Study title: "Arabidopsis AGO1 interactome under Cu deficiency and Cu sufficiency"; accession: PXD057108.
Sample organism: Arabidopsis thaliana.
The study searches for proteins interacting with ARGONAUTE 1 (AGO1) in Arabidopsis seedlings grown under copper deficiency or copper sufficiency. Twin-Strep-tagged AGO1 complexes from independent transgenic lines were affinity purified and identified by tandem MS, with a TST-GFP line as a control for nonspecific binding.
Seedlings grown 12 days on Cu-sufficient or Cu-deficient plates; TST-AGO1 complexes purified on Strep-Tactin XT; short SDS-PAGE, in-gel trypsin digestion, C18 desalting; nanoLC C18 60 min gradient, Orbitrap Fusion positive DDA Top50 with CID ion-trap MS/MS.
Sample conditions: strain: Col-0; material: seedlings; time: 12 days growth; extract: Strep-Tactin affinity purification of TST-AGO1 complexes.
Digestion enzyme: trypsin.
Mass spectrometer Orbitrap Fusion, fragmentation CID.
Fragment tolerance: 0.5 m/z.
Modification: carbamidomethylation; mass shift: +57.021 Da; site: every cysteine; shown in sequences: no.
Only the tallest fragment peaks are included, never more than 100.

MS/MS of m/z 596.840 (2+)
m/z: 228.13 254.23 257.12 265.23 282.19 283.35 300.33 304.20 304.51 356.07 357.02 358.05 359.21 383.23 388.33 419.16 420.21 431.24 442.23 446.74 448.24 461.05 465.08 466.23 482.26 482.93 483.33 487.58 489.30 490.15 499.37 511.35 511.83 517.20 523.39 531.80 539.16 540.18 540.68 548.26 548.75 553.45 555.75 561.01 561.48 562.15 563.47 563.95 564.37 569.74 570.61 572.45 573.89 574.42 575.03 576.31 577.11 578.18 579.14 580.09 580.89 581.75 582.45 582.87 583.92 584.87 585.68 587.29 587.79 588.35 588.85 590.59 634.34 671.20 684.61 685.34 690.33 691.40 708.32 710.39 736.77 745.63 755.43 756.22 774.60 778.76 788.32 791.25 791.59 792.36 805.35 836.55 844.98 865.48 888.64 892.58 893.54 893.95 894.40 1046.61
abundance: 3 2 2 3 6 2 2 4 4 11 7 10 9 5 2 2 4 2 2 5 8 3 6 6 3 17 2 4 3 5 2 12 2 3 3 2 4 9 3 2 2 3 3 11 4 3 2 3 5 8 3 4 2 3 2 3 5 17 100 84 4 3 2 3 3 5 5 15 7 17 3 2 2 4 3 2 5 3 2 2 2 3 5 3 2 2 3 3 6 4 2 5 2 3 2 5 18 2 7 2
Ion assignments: 282.19: b3-H2O | 300.33: b3 | 388.33: y3 | 511.35: y9 2+ | 634.34: y5 | 805.35: b8 | 836.55: y7 | 893.54: y8 | 1046.61: b10
Sequence: GNKGTTFVLQK, 0.90
Modifications: none | Formula: C53H89N15O16 | Theoretical neutral mass: 1191.6612 Da | Bond coverage: 6 of 10 | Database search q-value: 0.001 | Order taken from the database: G1-N2, F7-V8, L9-Q10